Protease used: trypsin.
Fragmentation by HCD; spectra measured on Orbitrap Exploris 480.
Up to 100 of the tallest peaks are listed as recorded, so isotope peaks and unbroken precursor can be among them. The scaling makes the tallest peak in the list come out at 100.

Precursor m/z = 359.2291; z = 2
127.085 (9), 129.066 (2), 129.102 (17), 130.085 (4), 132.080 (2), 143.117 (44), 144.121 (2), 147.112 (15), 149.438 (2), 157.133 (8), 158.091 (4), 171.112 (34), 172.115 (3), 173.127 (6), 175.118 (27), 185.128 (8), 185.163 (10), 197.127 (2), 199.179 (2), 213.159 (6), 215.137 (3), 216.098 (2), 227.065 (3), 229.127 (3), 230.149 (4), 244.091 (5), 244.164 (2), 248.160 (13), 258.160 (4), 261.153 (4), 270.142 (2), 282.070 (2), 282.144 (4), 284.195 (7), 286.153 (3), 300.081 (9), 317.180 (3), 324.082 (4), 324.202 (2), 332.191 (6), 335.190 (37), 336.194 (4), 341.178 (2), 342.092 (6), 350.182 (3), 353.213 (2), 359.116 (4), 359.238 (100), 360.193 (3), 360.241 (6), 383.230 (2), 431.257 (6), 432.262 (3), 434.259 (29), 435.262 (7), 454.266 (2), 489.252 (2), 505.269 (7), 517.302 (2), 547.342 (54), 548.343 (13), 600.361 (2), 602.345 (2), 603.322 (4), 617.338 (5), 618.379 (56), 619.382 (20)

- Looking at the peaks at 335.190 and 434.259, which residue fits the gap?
  The spacing of 99.069 matches valine (V), whose residue mass is 99.068.

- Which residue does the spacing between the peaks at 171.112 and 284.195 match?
  A residue mass of 113.084, that of leucine or isoleucine (L/I), matches the observed gap of 113.083.

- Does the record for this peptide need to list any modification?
  The answer is no.

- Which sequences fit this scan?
  - VAIVSTK: high, 99%

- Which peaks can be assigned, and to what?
  y1-H2O	129.102
y1-NH3	130.085
a2	143.117
a2 13C	144.121
y1	147.112
internal AI-CO	157.133
b2	171.112
b2 13C	172.115
internal AI	185.128
internal IV-CO	185.163
internal IV	213.159
y2-H2O	230.149
y2	248.160
b3	284.195
y3-H2O	317.180
y3	335.190
y3 13C	336.194
y4	434.259
y4 13C	435.262
y5	547.342
y5 13C	548.343
y6	618.379
y6 13C	619.382

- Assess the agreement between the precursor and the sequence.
  Against the calculated m/z of 359.2289, the error is +0.6 ppm.